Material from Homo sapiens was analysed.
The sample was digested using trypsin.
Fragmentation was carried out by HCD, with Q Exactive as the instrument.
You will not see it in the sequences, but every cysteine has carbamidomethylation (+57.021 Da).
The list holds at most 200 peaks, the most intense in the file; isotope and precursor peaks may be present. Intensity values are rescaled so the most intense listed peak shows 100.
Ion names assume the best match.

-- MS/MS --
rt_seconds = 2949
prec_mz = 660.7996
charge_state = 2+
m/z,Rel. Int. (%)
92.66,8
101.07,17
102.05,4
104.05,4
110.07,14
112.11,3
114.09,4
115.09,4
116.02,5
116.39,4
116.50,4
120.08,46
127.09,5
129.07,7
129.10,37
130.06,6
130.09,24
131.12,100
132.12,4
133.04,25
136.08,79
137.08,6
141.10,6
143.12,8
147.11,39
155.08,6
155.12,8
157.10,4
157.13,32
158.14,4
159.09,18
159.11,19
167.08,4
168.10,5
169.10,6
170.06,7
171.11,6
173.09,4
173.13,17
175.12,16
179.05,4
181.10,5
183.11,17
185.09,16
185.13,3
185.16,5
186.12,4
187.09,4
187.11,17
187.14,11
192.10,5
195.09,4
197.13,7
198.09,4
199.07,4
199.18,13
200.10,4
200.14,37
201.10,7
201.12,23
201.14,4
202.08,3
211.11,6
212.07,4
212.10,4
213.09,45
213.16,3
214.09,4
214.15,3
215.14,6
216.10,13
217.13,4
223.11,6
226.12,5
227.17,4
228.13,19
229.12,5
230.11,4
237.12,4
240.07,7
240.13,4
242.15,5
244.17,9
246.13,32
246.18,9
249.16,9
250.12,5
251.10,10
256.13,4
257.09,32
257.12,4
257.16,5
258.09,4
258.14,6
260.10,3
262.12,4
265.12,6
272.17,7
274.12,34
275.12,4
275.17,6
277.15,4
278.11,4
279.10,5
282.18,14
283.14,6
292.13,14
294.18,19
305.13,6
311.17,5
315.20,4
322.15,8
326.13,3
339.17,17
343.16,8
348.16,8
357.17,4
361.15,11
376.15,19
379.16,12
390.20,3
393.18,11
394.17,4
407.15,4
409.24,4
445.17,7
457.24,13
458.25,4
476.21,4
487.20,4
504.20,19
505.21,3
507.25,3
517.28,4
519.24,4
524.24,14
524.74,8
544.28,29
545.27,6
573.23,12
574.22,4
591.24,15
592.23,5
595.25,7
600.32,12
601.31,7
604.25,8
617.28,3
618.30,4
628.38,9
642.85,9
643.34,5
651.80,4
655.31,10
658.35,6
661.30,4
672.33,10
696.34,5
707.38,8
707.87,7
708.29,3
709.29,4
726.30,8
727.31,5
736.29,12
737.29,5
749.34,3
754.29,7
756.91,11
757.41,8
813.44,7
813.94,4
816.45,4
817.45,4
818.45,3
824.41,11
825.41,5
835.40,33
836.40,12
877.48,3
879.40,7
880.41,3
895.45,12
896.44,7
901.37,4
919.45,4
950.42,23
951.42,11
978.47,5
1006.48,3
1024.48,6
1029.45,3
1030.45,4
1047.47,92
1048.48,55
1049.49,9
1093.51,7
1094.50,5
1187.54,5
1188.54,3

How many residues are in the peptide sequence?
10 residues in total.

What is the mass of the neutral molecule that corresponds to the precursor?
By the relation M = (m/z − 1.00728) × 2, M is 1319.585 Da.

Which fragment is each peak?
147.11: y1; 294.18: y2; 457.24: y3; 544.28: y4; 672.33: y5; 835.40: y6; 950.42: y7; 1047.47: y8; 524.24: y8 2+; 604.25: y9 2+; 274.12: b2; 129.10: y1-H2O; 130.09: y1-NH3; 277.15: y2-NH3; 655.31: y5-NH3; 1030.45: y8-NH3; 595.25: y9-H2O 2+; 246.13: a2; 361.15: internal YQS-H2O; 376.15: internal PDY; 379.16: internal YQS; 407.15: internal DYQ; 504.20: internal PDYQ; 591.24: internal PDYQS; 101.07: Imm-Q; 120.08: Imm-F; 133.04: Imm-C(cam); 136.08: Imm-Y; 137.08: Imm-Y isotope; 275.12: b2 isotope; 458.25: y3 isotope; 505.21: internal PDYQ isotope; 524.74: y8 2+ isotope; 836.40: y6 isotope; 951.42: y7 isotope; 1048.48: y8 isotope; 1049.49: y8 2nd isotope

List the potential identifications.
ICPDYQSYFK - 99%